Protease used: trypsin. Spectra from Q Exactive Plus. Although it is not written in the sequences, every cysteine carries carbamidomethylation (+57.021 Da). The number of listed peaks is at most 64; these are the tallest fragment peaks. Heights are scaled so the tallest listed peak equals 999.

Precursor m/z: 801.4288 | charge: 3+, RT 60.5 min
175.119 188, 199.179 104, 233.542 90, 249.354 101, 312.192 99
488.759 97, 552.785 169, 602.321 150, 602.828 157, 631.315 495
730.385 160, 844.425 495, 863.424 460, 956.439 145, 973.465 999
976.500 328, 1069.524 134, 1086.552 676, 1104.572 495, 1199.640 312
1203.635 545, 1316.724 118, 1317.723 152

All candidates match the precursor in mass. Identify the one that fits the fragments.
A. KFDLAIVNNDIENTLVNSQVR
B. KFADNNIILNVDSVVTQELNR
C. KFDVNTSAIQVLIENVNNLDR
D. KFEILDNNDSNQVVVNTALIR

Option C: KFDVNTSAIQVLIENVNNLDR.

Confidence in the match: confident
Interpreted peaks: 175.12 [y(1)] | 488.76 [b(9)^2+] | 552.79 [b(10)^2+] | 602.32 [b(11)^2+] | 602.83 [b(11)^2+ isotope] | 631.32 [y(5)] | 730.39 [y(6)] | 844.43 [y(7)] | 863.42 [b(8)] | 956.44 [y(8)-NH3] | 973.47 [y(8)] | 976.50 [b(9)] | 1069.52 [y(9)-NH3] | 1086.55 [y(9)] | 1104.57 [b(10)] | 1199.64 [y(10)] | 1203.64 [b(11)] | 1316.72 [b(12)] | 1317.72 [b(12) isotope]